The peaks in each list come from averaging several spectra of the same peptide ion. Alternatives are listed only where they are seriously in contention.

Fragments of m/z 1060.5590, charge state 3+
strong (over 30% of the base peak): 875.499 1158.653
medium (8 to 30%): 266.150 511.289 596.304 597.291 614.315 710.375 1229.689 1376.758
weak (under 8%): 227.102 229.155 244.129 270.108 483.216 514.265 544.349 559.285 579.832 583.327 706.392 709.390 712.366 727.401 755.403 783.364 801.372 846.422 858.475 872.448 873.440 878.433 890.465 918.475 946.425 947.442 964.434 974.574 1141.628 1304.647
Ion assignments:
544.349 y5
559.285 int PYANL
579.832 y11++
596.304 b6-H2O
597.291 b6-NH3
614.315 b6
709.390 b7-H2O
710.375 b7-NH3
727.401 b7
858.475 y8-NH3
872.448 b8-H2O
873.440 b8-NH3
875.499 y8
890.465 b8
974.574 y9
1141.628 y11-NH3
1158.653 y11
1229.689 y12
1304.647 b12
1376.758 y13
Leading candidate: SLIDNALYGTQQVADTLFAPSVPYANLGLK
Estimated confidence: 90%
Runners-up: none in contention
Modifications: none
Theoretical neutral mass: 3178.6550 Da
Backbone bonds with an ion: 10 of 29

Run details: The origin of the sample is Escherichia coli. Fragmentation | HCD.